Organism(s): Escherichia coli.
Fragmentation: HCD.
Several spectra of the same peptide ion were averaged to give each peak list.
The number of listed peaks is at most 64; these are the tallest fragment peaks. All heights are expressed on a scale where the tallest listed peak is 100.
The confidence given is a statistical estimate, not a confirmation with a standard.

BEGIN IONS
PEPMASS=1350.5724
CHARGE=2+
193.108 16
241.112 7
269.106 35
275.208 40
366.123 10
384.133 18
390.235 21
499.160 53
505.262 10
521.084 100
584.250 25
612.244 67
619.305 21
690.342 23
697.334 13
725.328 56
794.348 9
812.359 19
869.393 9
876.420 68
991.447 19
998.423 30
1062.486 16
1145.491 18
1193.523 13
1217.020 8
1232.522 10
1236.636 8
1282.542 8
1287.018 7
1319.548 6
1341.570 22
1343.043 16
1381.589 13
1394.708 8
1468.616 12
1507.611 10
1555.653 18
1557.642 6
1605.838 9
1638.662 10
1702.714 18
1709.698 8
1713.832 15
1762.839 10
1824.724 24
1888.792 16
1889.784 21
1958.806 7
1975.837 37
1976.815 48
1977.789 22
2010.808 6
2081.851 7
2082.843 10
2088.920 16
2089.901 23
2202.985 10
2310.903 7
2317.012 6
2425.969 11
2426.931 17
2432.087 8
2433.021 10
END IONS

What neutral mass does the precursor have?
Mass (neutral) 2699.130 Da, computed as (m/z − 1.00728) × 2.

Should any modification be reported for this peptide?
No reportable modification.

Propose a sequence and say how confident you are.
#1 HMDDIISGEFSSGMMADWANDDKK 99%

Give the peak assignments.
876.42 -> y7 | 612.24 -> b5 | 725.33 -> b6 | 499.16 -> b4 | 275.21 -> y2 | 269.11 -> b2 | 998.42 -> b9 | 584.25 -> a5 | 1824.72 -> b17 | 2089.90 -> y19 iso1 | 690.34 -> y6 | 1341.57 -> p-18^2 | 1889.78 -> y17 iso1 | 619.31 -> y5 | 390.24 -> y3 | 812.36 -> b7 | 991.45 -> y8 | 1145.49 -> b10 | 1702.71 -> y15 | 1555.65 -> y14 | 384.13 -> b3 | 2088.92 -> y19 | 1888.79 -> y17 | 1062.49 -> y9 | 697.33 -> a6 | 1381.59 -> y12 | 1193.52 -> y10 | 1468.62 -> y13 | 1232.52 -> b11 | 1507.61 -> b14 | 2082.84 -> b19 iso1 | 366.12 -> b3-18 | 505.26 -> y4 | 1638.66 -> b15 | 794.35 -> b7-18 | 1709.70 -> b16 | 2310.90 -> b21 | 1958.81 -> y18-17 | 2081.85 -> b19 | 241.11 -> a2 | 2010.81 -> b18 | 1319.55 -> b12 | 2317.01 -> y21

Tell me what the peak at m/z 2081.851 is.
Peak m/z 2081.851 -> b19: the first 19 residues (HMDDIISGEFSSGMMADWA), charge 1+.

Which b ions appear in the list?
b2, b3, b4, b5, b6, b7, b9, b10, b11, b12, b14, b15, b16, b17, b18, b19 and b21.